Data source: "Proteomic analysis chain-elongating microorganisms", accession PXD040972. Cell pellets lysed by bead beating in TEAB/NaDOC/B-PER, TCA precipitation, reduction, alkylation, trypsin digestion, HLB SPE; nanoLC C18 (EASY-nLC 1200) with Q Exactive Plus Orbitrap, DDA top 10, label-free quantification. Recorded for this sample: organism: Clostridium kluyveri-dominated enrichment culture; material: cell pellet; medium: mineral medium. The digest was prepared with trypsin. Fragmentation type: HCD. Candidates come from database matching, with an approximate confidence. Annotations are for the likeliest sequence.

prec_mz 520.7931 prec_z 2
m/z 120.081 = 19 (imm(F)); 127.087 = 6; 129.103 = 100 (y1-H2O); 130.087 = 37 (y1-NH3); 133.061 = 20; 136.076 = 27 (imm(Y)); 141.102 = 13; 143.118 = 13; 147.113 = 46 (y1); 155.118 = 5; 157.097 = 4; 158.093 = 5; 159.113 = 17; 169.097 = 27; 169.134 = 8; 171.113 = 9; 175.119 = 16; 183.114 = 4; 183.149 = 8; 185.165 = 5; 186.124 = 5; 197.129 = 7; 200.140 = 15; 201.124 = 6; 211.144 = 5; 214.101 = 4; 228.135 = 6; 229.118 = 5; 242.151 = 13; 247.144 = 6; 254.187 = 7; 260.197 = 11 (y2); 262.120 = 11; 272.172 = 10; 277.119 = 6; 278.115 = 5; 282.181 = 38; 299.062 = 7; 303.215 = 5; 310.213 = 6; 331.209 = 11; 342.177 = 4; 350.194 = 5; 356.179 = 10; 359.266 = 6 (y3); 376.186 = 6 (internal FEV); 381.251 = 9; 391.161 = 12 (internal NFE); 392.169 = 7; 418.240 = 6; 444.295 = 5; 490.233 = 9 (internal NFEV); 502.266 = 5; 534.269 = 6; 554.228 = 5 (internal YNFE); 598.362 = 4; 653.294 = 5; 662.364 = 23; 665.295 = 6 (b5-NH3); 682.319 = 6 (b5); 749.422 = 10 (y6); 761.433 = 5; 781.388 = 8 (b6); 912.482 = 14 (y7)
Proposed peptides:
#1 KYNFEVIK: 99%
Molecular formula: C50H77N11O13 | Theoretical neutral mass: 1039.5702 Da | Backbone bonds with an ion: 5 of 7 | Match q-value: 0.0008 | Measured neutral mass: 1039.572 Da | Residues whose order the peaks leave open: N3-E5